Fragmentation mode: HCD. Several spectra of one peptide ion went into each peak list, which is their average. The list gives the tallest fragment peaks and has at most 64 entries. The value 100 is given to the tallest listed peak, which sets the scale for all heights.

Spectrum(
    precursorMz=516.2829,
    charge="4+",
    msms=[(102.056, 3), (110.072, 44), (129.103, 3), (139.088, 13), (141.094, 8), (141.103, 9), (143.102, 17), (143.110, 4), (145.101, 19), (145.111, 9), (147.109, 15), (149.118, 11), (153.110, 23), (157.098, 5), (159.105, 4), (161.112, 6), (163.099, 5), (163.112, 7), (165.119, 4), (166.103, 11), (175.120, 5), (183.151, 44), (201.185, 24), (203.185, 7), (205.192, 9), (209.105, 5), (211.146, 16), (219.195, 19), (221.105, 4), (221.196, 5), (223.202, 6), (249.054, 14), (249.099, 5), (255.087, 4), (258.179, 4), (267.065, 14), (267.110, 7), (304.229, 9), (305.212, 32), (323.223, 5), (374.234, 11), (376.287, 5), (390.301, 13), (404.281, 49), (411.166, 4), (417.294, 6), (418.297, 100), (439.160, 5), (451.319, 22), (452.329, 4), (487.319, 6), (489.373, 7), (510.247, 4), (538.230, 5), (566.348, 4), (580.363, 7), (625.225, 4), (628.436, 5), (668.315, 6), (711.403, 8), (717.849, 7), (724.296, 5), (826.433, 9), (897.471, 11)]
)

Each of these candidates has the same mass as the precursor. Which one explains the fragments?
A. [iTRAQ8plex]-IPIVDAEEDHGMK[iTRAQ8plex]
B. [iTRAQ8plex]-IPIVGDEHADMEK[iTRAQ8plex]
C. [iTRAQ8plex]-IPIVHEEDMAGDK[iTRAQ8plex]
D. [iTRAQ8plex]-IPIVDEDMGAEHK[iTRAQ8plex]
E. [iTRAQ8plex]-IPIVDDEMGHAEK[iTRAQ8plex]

Pick B, [iTRAQ8plex]-IPIVGDEHADMEK[iTRAQ8plex].

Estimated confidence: confident, 99%
What each peak is:
  418.297 b1
  110.072 imm(H)
  305.212 cleaved tag
  451.319 y1
  390.301 a1
  897.471 y5
  826.433 y4
  711.403 y3
  717.849 y10²⁺
  580.363 y2
  668.315 y9²⁺
  439.160 GDEH internal
  628.436 b3
  452.329 y1 M+1
  102.056 imm(E)